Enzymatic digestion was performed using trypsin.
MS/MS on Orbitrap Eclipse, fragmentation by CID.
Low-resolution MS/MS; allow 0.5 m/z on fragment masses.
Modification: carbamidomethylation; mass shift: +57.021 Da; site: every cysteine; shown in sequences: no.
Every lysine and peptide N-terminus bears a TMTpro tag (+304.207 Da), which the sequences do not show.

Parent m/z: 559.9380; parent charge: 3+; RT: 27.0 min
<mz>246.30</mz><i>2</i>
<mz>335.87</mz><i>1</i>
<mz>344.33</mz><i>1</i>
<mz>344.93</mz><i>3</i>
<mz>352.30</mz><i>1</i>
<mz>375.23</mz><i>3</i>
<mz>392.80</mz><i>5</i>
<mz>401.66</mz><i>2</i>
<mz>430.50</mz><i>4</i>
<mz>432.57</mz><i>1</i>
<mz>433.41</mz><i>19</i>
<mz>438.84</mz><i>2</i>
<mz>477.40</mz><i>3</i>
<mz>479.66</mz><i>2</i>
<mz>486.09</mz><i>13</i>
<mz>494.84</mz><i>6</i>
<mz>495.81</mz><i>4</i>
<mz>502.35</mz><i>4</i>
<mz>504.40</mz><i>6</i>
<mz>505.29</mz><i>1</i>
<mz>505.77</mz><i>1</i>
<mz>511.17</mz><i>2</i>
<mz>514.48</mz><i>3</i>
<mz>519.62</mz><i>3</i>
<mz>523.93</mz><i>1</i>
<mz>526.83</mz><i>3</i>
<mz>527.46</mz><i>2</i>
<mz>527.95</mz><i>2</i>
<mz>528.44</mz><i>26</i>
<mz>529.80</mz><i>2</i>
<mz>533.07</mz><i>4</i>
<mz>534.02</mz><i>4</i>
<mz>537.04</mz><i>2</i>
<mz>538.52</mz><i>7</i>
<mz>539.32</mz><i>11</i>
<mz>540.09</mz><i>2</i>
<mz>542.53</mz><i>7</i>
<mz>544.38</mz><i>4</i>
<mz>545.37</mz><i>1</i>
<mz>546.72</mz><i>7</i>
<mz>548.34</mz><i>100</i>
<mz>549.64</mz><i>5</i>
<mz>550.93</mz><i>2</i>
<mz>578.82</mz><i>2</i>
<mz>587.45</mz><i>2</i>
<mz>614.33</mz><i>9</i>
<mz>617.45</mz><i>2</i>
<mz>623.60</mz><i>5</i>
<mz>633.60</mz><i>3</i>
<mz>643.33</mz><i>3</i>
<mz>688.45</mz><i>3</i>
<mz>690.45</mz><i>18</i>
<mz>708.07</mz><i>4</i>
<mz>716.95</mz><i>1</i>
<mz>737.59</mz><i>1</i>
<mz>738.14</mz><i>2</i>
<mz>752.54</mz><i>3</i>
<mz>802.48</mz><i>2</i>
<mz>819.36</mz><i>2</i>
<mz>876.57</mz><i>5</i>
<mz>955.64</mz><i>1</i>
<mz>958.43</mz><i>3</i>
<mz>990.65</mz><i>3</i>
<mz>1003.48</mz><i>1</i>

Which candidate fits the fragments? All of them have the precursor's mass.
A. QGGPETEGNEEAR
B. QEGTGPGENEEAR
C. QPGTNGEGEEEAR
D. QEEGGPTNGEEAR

C
b and y ions matched in the spectrum: 6 for A, 8 for B, 16 for C and 6 for D.

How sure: 99%
Explained peaks: 433.41 is b(1), 690.45 is y(6), 486.09 is b(7)-H2O^2+, 614.33 is y(12)-H2O^2+, 494.84 is b(7)^2+, 504.40 is y(4), 623.60 is y(12)^2+, 876.57 is y(8), 688.45 is b(4), 375.23 is y(3), 990.65 is y(9), 752.54 is b(12)^2+, 246.30 is y(2), 505.29 is y(4) 13C